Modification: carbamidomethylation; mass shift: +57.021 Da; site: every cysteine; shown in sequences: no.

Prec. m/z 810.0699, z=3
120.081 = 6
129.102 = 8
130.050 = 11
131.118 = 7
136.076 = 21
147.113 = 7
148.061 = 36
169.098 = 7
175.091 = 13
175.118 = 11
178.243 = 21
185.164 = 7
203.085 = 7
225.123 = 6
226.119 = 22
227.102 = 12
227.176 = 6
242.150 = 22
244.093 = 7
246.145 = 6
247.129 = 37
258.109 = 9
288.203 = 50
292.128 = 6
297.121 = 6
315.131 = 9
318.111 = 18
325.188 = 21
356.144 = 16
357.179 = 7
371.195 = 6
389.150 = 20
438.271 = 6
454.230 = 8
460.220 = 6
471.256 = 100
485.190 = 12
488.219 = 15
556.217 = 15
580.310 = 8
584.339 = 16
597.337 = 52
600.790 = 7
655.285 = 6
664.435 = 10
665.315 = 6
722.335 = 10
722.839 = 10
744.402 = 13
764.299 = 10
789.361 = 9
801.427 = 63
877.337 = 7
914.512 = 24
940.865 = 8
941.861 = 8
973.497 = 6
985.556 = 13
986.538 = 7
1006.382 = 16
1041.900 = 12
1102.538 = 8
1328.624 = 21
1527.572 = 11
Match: LQEEGKDTVEANEALGFPPDLR
P(correct): 0.90
Not ruled out: none
PTMs: none
Elemental formula: C105H166N28O38
Error: -1.6 ppm
Bond coverage: 10 of 21
Residues the ladder does not order: L1-Q2, E4-A11, N12-E13, P18-D20
Peak assignments:
120.081 = 6 (immonium F)
129.102 = 8 (unknown)
130.050 = 11 (unknown)
131.118 = 7 (unknown)
136.076 = 21 (unknown)
147.113 = 7 (unknown)
148.061 = 36 (unknown)
169.098 = 7 (unknown)
175.091 = 13 (unknown)
175.118 = 11 (y1)
178.243 = 21 (unknown)
185.164 = 7 (unknown)
203.085 = 7 (unknown)
225.123 = 6 (b2-NH3)
226.119 = 22 (unknown)
227.102 = 12 (unknown)
227.176 = 6 (unknown)
242.150 = 22 (b2)
244.093 = 7 (unknown)
246.145 = 6 (unknown)
247.129 = 37 (unknown)
258.109 = 9 (unknown)
288.203 = 50 (y2)
292.128 = 6 (unknown)
297.121 = 6 (EAN-H2O internal)
315.131 = 9 (EAN internal)
318.111 = 18 (unknown)
325.188 = 21 (unknown)
356.144 = 16 (unknown)
357.179 = 7 (unknown)
371.195 = 6 (b3)
389.150 = 20 (unknown)
438.271 = 6 (unknown)
454.230 = 8 (unknown)
460.220 = 6 (unknown)
471.256 = 100 (unknown)
485.190 = 12 (unknown)
488.219 = 15 (unknown)
556.217 = 15 (unknown)
580.310 = 8 (y5-NH3)
584.339 = 16 (unknown)
597.337 = 52 (y5)
600.790 = 7 (b11++)
655.285 = 6 (unknown)
664.435 = 10 (unknown)
665.315 = 6 (unknown)
722.335 = 10 (b13++)
722.839 = 10 (b13++ 13C)
744.402 = 13 (y6)
764.299 = 10 (unknown)
789.361 = 9 (unknown)
801.427 = 63 (y7)
877.337 = 7 (unknown)
914.512 = 24 (y8)
940.865 = 8 (unknown)
941.861 = 8 (unknown)
973.497 = 6 (unknown)
985.556 = 13 (y9)
986.538 = 7 (unknown)
1006.382 = 16 (unknown)
1041.900 = 12 (unknown)
1102.538 = 8 (unknown)
1328.624 = 21 (unknown)
1527.572 = 11 (unknown)

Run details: Biological source: Moorella thermoacetica ATCC 39073. Proteomics of the Moorella thermoacetica-CdS photosynthetic biohybrid system, aiming to clarify electron transport, CO2 fixation and energy production. Protease for the digest: trypsin. Instrument: Orbitrap Fusion Lumos (fragmentation by HCD).